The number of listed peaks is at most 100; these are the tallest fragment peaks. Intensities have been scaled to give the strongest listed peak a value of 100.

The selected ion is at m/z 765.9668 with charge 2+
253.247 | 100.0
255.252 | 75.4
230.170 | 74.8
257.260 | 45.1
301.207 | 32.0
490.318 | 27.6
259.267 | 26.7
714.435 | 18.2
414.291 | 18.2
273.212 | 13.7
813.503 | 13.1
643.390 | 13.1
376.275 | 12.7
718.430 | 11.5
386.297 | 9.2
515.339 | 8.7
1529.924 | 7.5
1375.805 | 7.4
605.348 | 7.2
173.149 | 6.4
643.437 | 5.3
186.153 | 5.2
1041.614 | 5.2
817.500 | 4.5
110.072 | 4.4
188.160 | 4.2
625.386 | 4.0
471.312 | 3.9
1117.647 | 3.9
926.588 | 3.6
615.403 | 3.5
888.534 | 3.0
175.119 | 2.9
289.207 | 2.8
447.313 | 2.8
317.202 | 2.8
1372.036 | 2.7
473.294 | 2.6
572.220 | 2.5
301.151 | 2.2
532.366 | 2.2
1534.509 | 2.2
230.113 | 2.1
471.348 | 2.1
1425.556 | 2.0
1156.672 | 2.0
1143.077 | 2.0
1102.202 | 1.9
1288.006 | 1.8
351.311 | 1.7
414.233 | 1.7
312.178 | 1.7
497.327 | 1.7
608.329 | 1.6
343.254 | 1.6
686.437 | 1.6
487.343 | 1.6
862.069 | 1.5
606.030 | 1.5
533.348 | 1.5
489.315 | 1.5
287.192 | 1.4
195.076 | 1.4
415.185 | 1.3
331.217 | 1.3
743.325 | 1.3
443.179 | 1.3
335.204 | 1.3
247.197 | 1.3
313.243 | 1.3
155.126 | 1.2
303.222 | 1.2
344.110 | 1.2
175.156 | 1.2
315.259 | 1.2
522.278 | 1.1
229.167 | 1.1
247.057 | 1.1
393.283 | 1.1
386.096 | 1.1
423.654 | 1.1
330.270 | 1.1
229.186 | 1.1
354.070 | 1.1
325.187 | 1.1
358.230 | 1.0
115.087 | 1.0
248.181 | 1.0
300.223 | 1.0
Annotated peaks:
230.170,cleaved tag
301.207,b1
490.318,y2
714.435,b5
414.291,b2
273.212,a1
813.503,b6
376.275,y1
718.430,y4
386.297,a2
515.339,b3
605.348,y3
1041.614,b8
817.500,y5
625.386,b4-H2O
1117.647,y8
926.588,b7
888.534,y6
473.294,y2-NH3
301.151,int TQA
414.233,int ITQA
497.327,b3-H2O
686.437,a5
487.343,a3
Assignment: [+229.1629]-AITQAVLDNK[+229.1629] (confidence 0.99)
Modifications: a TMT 6/10/11-plex tag on the N-terminus and a TMT 6/10/11-plex tag on K10; Calculated mass: 1529.9183 Da; Precursor mass error: +0.5 ppm; Backbone bonds with an ion: 9 of 9; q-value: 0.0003; Source protein: phosphoglucomutase (alpha-D-glucose-1,6-bisphosphate-dependent) (KIW84_064953, A0A9D5A9R0); Position in protein: 347-356; Protein's organism: Pisum sativum; Neutral mass: 1529.919 Da; Stretches of unproven order: none

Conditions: The sample under study is from Lathyrus oleraceus subsp. oleraceus. The sample: material: seed protein isolate. Enzyme: trypsin. The measurements were made on Q Exactive.